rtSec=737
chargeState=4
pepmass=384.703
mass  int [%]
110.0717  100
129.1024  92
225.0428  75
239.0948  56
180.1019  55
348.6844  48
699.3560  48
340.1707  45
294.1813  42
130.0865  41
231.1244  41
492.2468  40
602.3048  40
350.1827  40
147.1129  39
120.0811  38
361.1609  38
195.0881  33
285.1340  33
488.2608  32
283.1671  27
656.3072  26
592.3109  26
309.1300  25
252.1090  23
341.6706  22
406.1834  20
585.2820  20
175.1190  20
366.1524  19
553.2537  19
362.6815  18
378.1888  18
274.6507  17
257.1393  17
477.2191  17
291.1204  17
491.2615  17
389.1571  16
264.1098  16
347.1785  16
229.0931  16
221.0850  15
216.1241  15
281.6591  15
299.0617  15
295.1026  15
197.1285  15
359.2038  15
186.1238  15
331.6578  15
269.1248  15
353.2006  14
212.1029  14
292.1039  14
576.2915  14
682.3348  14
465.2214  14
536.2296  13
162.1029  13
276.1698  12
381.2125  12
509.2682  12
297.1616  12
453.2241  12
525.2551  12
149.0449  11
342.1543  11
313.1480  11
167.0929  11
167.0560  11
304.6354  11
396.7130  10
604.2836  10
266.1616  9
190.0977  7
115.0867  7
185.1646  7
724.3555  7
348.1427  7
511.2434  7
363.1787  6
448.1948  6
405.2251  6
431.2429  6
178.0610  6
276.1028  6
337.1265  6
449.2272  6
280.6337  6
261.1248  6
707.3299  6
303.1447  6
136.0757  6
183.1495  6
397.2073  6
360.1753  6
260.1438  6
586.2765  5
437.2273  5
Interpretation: MKHNNVIPNGHFK
Conf.: 0.99
Molecular formula: C68H106N22O17S
Cleavages seen: 10 of 12
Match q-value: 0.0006
Precursor neutral mass: 1534.783 Da
Order not fixed by the main ion series: M1-K2, H3-N4
Interpreted peaks: 147.1129 is y1; 294.1813 is y2; 431.2429 is y3; 216.1241 is y3(2+); 488.2608 is y4; 602.3048 is y5; 699.3560 is y6; 350.1827 is y6(2+); 260.1438 is b2; 511.2434 is b4; 313.1480 is b5(2+); 724.3555 is b6; 362.6815 is b6(2+); 129.1024 is y1-H2O; 130.0865 is y1-NH3; 276.1698 is y2-H2O; 585.2820 is y5-NH3; 682.3348 is y6-NH3; 341.6706 is y6-NH3(2+); 190.0977 is b3-H2O(2+); 304.6354 is b5-NH3(2+); 707.3299 is b6-NH3; 269.1248 is internal PNG; 309.1300 is internal NGH; 342.1543 is internal GHF; 366.1524 is internal HNN; 406.1834 is internal PNGH; 465.2214 is internal HNNV; 553.2537 is internal PNGHF; 110.0717 is H immonium; 120.0811 is F immonium

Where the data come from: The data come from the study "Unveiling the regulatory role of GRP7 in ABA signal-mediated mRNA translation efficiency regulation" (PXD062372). organism=Arabidopsis thaliana. Anti-FLAG immunoprecipitation from three-day-old seedlings; elution in SDS buffer, Coomassie gel, in-gel DTT reduction, iodoacetamide alkylation, trypsin digestion, acetonitrile peptide extraction; nanoLC-MS/MS on Q Exactive. The sample: material: seedlings, 3 days old; strain: Col-0; genotype: pACTIN2::FLAG-eL18y transgenic; extract: anti-FLAG immunoprecipitate; method: in-gel digest, nanoLC-MS/MS Q Exactive. Proteins were proteolysed with trypsin. Ion dissociation was performed by HCD.